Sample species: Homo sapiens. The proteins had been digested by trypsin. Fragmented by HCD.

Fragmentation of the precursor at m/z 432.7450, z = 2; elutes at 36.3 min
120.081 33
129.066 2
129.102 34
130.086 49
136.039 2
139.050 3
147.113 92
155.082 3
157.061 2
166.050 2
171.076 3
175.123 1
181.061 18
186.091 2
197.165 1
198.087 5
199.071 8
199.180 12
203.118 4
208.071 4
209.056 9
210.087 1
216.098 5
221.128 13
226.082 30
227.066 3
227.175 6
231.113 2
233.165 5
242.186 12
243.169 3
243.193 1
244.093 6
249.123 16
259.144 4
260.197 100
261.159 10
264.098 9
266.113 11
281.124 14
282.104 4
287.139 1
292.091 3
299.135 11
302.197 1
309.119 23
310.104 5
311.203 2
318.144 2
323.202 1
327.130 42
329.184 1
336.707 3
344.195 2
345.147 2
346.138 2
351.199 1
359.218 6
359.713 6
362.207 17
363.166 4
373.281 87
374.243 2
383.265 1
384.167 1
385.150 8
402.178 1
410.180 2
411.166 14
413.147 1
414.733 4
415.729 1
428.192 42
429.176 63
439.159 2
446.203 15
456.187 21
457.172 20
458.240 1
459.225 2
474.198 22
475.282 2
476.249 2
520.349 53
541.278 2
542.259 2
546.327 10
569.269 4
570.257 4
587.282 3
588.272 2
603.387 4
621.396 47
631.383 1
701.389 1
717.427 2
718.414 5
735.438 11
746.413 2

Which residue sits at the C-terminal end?
K = lysine.

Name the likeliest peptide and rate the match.
ENTFLLK, 0.99

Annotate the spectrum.
260.197 -> y2; 147.113 -> y1; 373.281 -> y3; 520.349 -> y4; 130.086 -> y1-NH3; 621.396 -> y5; 327.130 -> b3-H2O; 129.102 -> y1-H2O; 120.081 -> imm. F; 226.082 -> b2-H2O; 474.198 -> b4-H2O; 362.207 -> internal-TFL; 249.123 -> internal-TF; 221.128 -> internal-TF-CO; 242.186 -> y2-H2O; 199.180 -> internal-LL-CO; 735.438 -> y6; 261.159 -> internal-FL; 244.093 -> b2; 227.175 -> internal-LL; 359.713 -> y6-NH3^2; 359.218 -> y6-H2O^2; 216.098 -> a2; 718.414 -> y6-NH3; 233.165 -> internal-FL-CO; 363.166 -> internal-NTF; 603.387 -> y5-H2O; 227.066 -> b2-NH3; 243.169 -> y2-NH3; 587.282 -> b5-H2O; 231.113 -> internal-TF-H2O; 476.249 -> internal-NTFL; 344.195 -> internal-TFL-H2O; 717.427 -> y6-H2O; 311.203 -> y5^2; 374.243 -> internal-FLL; 302.197 -> y5-H2O^2